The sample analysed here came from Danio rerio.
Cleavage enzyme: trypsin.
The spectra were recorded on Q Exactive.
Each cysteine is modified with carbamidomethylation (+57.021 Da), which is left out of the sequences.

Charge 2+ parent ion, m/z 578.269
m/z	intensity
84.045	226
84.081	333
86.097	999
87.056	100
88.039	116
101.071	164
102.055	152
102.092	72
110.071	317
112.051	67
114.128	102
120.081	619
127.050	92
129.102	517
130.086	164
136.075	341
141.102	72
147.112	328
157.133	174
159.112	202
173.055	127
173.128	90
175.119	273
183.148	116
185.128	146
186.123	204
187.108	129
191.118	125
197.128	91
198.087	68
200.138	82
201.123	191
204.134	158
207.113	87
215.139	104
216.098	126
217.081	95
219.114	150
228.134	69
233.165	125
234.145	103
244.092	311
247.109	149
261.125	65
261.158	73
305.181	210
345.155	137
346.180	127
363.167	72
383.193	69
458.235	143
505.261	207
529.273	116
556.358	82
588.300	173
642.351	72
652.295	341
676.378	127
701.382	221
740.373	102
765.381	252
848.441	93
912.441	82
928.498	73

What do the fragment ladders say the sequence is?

The 2+ precursor ion, m/z 578.269, has neutral mass 1154.523 Da.

y series from the C-terminal end, starting value H2O + H+ (19.018):
y1 147.112: +128.094 = K
y2 204.134: +57.022 = G
y3 305.181: +101.047 = T
y5 505.261: +200.080 = tentatively A + E, order unknown
y6 652.295: +147.034 = M(+15.99)
y7 765.381: +113.086 = L/I
y8 912.441: +147.060 = F
What remains between the final y ion and the whole peptide (MH+)? 243.09 = tentatively D + Q, or E + N, or G + W, order unknown

In the b series, reading runs from the N-terminus and begins at a proton (1.007):
b2 173.055: +172.048 = tentatively D + G, order unknown
b3 244.092: +71.037 = A

Result: <gap 172.048>AFLM[+15.9949]<gap 200.080>TGK, incomplete where a mass is shown. Any L could be I.

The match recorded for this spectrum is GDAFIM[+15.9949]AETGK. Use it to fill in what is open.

GD weighs 172.048, for the gap of 172.048.
AE weighs 200.080, for the gap of 200.080.
Total: 1154.528 Da calculated, 1154.523 Da from the precursor.

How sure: 99%
Fragment ions:
- 84.045: immonium E-H2O
- 84.081: immonium K-NH3
- 86.097: immonium L/I
- 88.039: immonium D
- 102.055: immonium E
- 120.081: immonium F
- 129.102: y1-H2O
- 130.086: y1-NH3
- 147.112: y1
- 173.055: b2
- 186.123: y2-H2O
- 187.108: y2-NH3
- 204.134: y2
- 216.098: a3
- 244.092: b3
- 305.181: y3
- 383.193: y7^2+
- 505.261: y5
- 588.300: y6-CH4SO
- 652.295: y6
- 701.382: y7-CH4SO
- 765.381: y7
- 912.441: y8